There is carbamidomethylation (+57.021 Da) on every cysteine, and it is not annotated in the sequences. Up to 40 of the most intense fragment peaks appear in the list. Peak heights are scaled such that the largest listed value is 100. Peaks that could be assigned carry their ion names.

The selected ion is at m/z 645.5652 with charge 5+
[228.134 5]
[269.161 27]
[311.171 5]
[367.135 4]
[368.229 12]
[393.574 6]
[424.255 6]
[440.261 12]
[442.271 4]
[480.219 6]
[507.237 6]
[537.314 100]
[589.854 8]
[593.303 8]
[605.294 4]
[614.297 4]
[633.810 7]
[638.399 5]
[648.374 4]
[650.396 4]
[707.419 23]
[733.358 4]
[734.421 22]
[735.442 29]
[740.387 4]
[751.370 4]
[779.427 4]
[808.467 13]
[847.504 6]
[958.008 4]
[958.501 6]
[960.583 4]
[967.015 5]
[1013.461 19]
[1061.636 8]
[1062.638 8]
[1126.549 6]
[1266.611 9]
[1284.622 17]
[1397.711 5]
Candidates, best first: not identified
Neutral mass: 3222.790 Da

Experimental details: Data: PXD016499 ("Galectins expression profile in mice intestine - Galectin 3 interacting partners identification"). This sample is of Mus musculus origin. The sample: strain: C57BL/6; material: jejunum enterocytes. The digesting enzyme was trypsin. The spectra were recorded with HCD fragmentation.